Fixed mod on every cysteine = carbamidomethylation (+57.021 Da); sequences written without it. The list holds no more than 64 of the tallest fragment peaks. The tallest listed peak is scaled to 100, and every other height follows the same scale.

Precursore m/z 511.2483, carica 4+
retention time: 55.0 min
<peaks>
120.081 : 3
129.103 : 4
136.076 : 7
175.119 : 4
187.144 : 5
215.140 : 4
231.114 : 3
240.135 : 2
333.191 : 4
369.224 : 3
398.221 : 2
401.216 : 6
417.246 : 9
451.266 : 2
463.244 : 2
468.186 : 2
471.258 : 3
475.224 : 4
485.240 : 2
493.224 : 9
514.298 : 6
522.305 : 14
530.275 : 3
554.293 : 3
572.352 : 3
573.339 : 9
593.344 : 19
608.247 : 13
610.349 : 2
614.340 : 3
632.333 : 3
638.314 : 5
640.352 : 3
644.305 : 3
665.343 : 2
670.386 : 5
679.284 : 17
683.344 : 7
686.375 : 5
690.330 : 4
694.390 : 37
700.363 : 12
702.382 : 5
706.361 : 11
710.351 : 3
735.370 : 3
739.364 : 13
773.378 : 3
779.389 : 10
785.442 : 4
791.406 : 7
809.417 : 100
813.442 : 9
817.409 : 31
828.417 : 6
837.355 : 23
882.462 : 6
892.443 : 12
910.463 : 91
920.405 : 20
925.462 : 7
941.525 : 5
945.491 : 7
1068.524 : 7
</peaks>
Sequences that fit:
1. KKGEQEIQYTGTADCWK 99%
Elemental formula: C88H136N24O30S
Monoisotopic mass: 2040.9575 Da
Matched intensity: 21%
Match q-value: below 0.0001
Protein match: ADP/ATP translocase (BN1205_001930, B9PRA8)
Residues: 262-278
Organism: Toxoplasma gondii
Ion assignments: 333.191 -> y2 | 493.224 -> y3 | 608.247 -> y4 | 679.284 -> y5 | 837.355 -> y7 | 129.103 -> b2++ | 700.363 -> b6 | 813.442 -> b7 | 471.258 -> b8++ | 920.405 -> y8-H2O | 554.293 -> b5-NH3 | 683.344 -> b6-NH3 | 398.221 -> b7-H2O++ | 136.076 -> imm. Y

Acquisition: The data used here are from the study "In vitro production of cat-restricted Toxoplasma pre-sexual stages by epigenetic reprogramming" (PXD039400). Species in the dataset: Homo sapiens and Toxoplasma gondii RH. Sample conditions: strain: RH AP2XII-1 mAID / AP2XI-2 mAID; material: infected human foreskin fibroblast cells; genotype: AP2XII-1 and AP2XI-2 conditional double knockdown (auxin-inducible degron); treatment: indole-3-acetic acid (AP2 depletion); time: 48 h; medium: DMEM with 10% fetal bovine serum. Enzyme: trypsin. Spectrometer: Q Exactive HF.